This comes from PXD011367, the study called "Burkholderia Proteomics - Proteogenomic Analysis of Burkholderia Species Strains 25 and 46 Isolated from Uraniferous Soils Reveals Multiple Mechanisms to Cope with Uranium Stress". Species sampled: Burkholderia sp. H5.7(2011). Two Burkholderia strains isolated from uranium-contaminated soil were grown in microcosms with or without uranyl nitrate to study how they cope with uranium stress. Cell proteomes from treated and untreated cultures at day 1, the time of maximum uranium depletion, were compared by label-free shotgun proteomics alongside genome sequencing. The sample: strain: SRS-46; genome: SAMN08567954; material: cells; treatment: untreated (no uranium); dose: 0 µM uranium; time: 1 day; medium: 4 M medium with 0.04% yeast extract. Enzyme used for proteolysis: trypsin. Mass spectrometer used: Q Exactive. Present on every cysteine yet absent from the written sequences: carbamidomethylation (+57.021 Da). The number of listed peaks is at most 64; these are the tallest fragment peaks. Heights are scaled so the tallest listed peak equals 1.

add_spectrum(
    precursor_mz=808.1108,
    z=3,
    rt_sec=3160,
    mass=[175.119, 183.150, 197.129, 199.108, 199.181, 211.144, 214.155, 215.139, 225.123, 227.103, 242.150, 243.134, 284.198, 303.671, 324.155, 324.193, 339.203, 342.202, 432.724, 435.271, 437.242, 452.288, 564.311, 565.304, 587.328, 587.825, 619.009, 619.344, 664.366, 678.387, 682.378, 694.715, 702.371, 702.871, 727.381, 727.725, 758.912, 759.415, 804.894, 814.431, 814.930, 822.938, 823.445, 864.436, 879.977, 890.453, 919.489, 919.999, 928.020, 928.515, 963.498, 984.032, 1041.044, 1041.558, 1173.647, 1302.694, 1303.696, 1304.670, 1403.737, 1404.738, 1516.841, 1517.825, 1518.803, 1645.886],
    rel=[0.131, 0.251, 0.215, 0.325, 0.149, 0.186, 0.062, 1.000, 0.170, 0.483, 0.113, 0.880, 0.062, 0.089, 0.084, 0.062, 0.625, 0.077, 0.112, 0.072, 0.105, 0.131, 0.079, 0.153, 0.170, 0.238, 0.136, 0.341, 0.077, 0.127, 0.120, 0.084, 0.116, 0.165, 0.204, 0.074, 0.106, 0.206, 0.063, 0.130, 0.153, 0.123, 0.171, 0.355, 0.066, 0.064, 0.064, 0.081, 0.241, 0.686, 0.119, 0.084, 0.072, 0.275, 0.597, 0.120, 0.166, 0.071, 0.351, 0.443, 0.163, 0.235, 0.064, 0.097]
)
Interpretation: no reliable match
Neutral mass: 2421.311 Da